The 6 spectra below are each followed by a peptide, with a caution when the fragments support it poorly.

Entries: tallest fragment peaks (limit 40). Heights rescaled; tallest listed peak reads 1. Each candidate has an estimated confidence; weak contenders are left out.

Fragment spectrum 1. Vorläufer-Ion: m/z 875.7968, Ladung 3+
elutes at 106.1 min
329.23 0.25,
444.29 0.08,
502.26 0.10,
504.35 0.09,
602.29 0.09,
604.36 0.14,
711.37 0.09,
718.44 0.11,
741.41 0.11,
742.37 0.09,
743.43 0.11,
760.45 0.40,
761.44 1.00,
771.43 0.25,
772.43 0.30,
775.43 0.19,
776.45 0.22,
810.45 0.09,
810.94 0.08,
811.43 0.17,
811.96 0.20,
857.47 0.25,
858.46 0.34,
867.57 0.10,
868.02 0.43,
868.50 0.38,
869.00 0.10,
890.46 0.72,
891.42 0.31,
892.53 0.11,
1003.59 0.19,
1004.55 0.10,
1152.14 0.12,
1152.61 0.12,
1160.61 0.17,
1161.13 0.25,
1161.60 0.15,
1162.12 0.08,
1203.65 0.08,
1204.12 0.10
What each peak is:
890.46,y7
811.43,y11++
741.41,b4
1003.59,b6
502.26,b6++
810.45,b9++
868.02,b10++
1152.14,b15++
775.43,y6-H2O
891.42,y7 M+1
1004.55,b6 M+1
Hits: {"[iTRAQ8plex]-GLHEFDALK[iTRAQ8plex]DPEVNEFR picked at isotope +1": "likely"}

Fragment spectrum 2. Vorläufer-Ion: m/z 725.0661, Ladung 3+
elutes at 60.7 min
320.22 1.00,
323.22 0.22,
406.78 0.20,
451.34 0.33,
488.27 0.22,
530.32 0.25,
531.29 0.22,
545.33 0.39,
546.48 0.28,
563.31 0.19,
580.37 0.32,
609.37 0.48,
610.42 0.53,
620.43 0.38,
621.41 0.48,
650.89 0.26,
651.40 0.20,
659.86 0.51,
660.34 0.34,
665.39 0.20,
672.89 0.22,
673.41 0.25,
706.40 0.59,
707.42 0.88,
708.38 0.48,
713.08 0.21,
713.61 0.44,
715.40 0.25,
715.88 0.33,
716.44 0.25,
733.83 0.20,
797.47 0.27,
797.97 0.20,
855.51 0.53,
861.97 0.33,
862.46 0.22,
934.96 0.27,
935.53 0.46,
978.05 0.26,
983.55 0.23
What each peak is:
451.34,y1
580.37,y2
855.51,y4
983.55,y5
406.78,b4++
488.27,b5++
545.33,b6++
659.86,b8++
733.83,b9++
797.47,b10++
861.97,b11++
563.31,y2-NH3
665.39,b3-H2O
650.89,b8-H2O++
Hits: {"[iTRAQ8plex]-KLHEYNTQFQEK[iTRAQ8plex]": "likely", "K[iTRAQ8plex]LHEYNTQFQEK[iTRAQ8plex]": "unlikely"}
Localization is not certain.

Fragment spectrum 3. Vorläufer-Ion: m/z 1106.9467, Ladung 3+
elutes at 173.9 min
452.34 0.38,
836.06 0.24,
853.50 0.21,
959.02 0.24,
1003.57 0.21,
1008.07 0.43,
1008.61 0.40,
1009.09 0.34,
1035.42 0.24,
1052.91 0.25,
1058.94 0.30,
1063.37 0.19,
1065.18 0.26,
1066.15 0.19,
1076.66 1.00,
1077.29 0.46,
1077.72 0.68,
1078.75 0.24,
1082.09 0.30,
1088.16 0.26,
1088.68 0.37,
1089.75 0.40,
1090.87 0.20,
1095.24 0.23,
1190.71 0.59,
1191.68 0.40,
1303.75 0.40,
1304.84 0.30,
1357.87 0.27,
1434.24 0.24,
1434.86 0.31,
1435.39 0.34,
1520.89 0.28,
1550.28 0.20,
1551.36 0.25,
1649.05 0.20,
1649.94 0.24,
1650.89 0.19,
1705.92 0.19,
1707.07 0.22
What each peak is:
1076.66,y6
1190.71,y7
1303.75,y8
1434.24,y21++
452.34,b1
1357.87,b8
1520.89,b9
1649.94,b10
1707.07,b11
959.02,b13++
1008.61,b14++
1065.18,b15++
1191.68,y7 M+1
1304.84,y8 M+1
1650.89,b10 M+1
Hits: {"[iTRAQ8plex]-FPQYLQYLYQ[Deamidated]GPIVLNPWDQVK[iTRAQ8plex]": "unlikely", "[iTRAQ8plex]-FPQYLQYLYQGPIVLNPWDQVK[iTRAQ8plex] picked at isotope +1": "unlikely", "[iTRAQ8plex]-FPQYLQYLYQGPIVLN[Deamidated]PWDQVK[iTRAQ8plex]": "unlikely"}

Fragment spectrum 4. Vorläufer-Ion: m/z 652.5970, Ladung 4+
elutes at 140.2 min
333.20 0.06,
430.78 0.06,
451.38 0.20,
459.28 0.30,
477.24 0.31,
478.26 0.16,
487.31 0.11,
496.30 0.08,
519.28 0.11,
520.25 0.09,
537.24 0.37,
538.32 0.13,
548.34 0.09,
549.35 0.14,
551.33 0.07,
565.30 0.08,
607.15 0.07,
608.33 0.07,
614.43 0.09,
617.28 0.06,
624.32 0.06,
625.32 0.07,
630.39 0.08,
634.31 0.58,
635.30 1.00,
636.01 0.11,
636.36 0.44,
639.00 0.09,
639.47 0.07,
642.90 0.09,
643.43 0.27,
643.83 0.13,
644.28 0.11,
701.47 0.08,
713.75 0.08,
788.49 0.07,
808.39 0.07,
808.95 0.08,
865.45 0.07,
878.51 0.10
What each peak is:
451.38,y1
614.43,y2
701.47,y3
788.49,y4
808.39,y11++
878.51,b5
630.39,b3-H2O
519.28,a2
Hits: {"[iTRAQ8plex]-ELTTEIDN[Deamidated]NIEQISSYK[iTRAQ8plex] picked at isotope +1": "unlikely", "[iTRAQ8plex]-ELTTEIDNN[Deamidated]IEQISSYK[iTRAQ8plex] picked at isotope +1": "unlikely"}

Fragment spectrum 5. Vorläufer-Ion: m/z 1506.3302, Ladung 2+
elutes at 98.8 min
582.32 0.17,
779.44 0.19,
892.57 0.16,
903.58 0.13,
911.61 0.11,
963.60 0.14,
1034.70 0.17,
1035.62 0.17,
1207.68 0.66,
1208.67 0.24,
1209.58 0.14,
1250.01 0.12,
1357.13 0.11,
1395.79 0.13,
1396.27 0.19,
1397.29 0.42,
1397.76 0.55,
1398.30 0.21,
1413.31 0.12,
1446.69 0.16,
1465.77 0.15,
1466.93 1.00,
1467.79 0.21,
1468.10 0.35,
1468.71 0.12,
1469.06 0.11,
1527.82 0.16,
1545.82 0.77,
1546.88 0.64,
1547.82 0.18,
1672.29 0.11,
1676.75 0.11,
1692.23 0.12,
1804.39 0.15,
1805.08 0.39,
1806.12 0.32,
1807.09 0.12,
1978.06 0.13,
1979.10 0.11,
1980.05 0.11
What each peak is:
582.32,y2
1207.68,y8
1545.82,y12
1978.06,y13
779.44,b5
892.57,b6
963.60,b7
1034.70,b8
1466.93,b9
1805.08,b13
1527.82,y12-H2O
1208.67,y8 M+1
1467.79,b9 M+1
1546.88,y12 M+1
1806.12,b13 M+1
1979.10,y13 M+1
Hits: {"[iTRAQ8plex]-QSSTALAAK[iTRAQ8plex]PGALPANLDDMK[iTRAQ8plex]": "probable"}
Cleavages seen: 7 of 20

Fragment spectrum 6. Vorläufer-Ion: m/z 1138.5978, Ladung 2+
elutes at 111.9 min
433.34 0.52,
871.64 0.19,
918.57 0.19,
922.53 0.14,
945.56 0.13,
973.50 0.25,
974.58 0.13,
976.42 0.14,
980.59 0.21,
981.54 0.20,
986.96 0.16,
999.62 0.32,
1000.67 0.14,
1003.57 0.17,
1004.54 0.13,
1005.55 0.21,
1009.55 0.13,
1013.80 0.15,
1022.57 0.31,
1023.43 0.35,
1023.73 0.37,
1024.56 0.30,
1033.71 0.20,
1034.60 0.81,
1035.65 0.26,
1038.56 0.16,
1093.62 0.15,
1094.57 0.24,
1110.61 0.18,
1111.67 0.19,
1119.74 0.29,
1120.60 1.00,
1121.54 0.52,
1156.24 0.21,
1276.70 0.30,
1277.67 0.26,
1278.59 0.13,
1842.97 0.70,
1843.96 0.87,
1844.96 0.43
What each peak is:
1276.70,y11
1842.97,y16
433.34,b1
871.64,b5
999.62,b6
1000.67,b6 M+1
1277.67,y11 M+1
1843.96,y16 M+1
Hits: {"[iTRAQ8plex]-QPLVEQPEEYALQVN[Deamidated]GR picked at isotope +1": "possible", "[iTRAQ8plex]-QPLVEQPEEYALQ[Deamidated]VN[Deamidated]GR": "unlikely"}
The 1 Da shift has two readings: isotope or deamidation.

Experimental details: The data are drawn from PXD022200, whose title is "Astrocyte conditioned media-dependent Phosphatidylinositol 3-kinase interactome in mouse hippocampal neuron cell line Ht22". The biological material was derived from Mus musculus. Light formalin crosslinking, p85 PI3K immunoprecipitation, urea denaturation, TCEP/4-vinylpyridine, trypsin digest, iTRAQ 8plex, pooled; C18 pH 2 cleanup plus high-pH RP fractions; 260-min nano-LC C18, Orbitrap Fusion SPS-MS3 reporter quantification. Recorded for this sample: strain: Ht22; material: cells; extract: PI3K p85 immunoprecipitate; mixed channels: astrocyte conditioned media x3, cell-free media x3, blocking-peptide negative control. Proteolysis was carried out with trypsin. Acquisition: CID on Orbitrap Fusion. The fragment scans are low resolution (about ±0.5 m/z).